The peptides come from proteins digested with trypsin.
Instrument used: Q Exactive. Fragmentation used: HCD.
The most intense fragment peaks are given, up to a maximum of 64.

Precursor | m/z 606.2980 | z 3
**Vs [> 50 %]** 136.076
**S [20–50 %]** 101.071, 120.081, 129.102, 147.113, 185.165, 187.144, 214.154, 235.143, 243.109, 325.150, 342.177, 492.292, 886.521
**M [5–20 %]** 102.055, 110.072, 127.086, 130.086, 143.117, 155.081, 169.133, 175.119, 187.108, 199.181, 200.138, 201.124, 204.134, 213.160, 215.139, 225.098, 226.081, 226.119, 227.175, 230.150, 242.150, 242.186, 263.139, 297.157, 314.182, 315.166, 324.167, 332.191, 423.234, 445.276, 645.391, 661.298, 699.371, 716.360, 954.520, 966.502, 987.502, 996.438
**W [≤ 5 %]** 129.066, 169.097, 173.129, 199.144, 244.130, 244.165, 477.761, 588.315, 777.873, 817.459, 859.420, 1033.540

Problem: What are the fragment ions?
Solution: 147.113 = y1+, 204.134 = y2+, 332.191 = y3+, 445.276 = y4+, 645.391 = y6+, 1033.540 = y9+, 777.873 = y13++, 859.420 = y14++, 263.139 = b2+, 129.102 = y1-H2O+, 130.086 = y1-NH3+, 187.108 = y2-NH3+, 314.182 = y3-H2O+, 315.166 = y3-NH3+, 235.143 = a2+, 101.071 = immonium Q, 136.076 = immonium Y

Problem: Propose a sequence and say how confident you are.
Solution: {"VYYDKDC(+57.02)DLSIIQGK": "99%"}

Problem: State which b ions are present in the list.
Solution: b2.

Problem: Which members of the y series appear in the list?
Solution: y1, y2, y3, y4, y6, y9, y13 and y14.

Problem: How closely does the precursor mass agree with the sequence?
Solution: We calculate m/z 606.2977, so the error is +0.5 ppm.

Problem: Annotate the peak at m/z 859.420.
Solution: The signal at m/z 859.420 corresponds to y14++, namely the last 14 residues (YYDKDCDLSIIQGK), charge 2+.